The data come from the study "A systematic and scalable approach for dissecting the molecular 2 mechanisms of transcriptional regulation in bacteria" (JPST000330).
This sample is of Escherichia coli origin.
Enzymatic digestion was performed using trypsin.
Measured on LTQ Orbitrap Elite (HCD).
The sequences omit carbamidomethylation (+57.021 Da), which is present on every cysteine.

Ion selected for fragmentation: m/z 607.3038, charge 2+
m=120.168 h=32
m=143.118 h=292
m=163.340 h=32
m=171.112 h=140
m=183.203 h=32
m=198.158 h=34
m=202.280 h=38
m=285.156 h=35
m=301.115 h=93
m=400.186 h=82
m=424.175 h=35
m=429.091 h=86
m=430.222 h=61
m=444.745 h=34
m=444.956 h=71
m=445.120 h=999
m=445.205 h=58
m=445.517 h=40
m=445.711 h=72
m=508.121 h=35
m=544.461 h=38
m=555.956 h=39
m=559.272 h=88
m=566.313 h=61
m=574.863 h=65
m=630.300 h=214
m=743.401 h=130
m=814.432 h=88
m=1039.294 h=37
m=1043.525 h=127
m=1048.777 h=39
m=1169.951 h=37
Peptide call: AVNDAIAEM[+15.9949]QK[+8.0142]
Posterior probability: 0.99
Mods: oxidation on M9 and a heavy SILAC label on K11 | Precursor error: +2.5 ppm | Explained intensity: 34% | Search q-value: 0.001 | Protein: L-cystine-binding protein TcyJ (tcyJ, P0AEM9) | Taxon: Escherichia coli | Residues the ladder does not order: A1-V2, A5-I6, M9-K11
Peak identities: a2 (143.12); y5 (630.30); b2 (171.11); int(NDA) (301.12); y4 (559.27); y7 (814.43); b4 (400.19); y3 (430.22); b3 (285.16)